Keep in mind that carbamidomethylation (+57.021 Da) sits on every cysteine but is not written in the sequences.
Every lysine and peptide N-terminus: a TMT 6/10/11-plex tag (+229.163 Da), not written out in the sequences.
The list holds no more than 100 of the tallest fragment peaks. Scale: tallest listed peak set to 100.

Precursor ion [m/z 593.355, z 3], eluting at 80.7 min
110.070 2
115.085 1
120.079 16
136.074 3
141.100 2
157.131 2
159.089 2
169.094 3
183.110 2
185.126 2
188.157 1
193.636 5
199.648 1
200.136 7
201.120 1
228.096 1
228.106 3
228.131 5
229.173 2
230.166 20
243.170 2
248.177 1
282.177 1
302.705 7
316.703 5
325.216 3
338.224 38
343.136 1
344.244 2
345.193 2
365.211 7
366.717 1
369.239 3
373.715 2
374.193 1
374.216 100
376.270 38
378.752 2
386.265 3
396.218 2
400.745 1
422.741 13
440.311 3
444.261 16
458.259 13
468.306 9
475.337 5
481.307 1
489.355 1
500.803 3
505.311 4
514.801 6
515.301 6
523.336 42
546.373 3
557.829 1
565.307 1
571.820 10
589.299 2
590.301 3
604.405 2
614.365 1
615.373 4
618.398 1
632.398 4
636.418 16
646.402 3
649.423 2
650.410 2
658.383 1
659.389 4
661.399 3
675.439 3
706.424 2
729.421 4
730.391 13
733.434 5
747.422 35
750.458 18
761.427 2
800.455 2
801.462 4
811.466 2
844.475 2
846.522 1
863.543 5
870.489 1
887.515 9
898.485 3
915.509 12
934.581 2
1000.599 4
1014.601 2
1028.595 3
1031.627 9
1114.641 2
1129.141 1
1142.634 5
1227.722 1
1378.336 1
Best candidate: RVFDPALNLFK
Conf.: 0.99
Elemental formula: C79[13C]8H138N18[15N]2O19; Calculated monoisotopic mass: 1777.0656 Da; Organism: Mus musculus; Measured neutral mass: 1777.043 Da
Assigned peaks: y1 376.270, y2 523.336, y3 636.418, y4 750.458, y5 863.543, y6 934.581, y7 1031.627, b1 386.265, b1^2+ 193.636, b2^2+ 243.170, b3 632.398, b3^2+ 316.703, b4 747.422, b4^2+ 374.216, b5 844.475, b5^2+ 422.741, b6 915.509, b6^2+ 458.259, b7 1028.595, b7^2+ 514.801, b8 1142.634, b8^2+ 571.820, y4-NH3 733.434, y5-NH3 846.522, y7-NH3 1014.601, b2-NH3 468.306, b3-NH3 615.373, b4-NH3 730.391, b4-H2O^2+ 365.211, b6-NH3 898.485, a3 604.405, a6 887.515, a7 1000.599, a8 1114.641, internal PA-CO 141.100, internal AL-CO 157.131, internal PA 169.094, internal AL 185.126, internal LN-CO 200.136, internal LN 228.131, internal PAL 282.177, internal PALN 396.218, imm. F 120.079, cleaved tag 230.166, b7^2+ isotope 515.301

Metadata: The sample was obtained from Mus musculus. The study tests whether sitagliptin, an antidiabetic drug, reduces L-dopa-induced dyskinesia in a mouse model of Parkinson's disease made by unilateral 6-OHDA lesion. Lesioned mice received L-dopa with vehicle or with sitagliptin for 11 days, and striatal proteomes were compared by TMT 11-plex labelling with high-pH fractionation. Striatal proteins digested on S-Trap with trypsin/LysC, TMT 11-plex labelled, pooled, high-pH reversed-phase fractionated into 24 fractions; nanoLC on C18 with Orbitrap Exploris 240 plus FAIMS Pro (CV -45/-60), HCD MS/MS. Recorded for this sample: run type: fraction series; material: striatum; mixed conditions: vehicle + L-dopa and sitagliptin + L-dopa; fraction: fraction 05. Protein cleavage by trypsin. Fragmentation was carried out by HCD, with Orbitrap Exploris 240 as the instrument.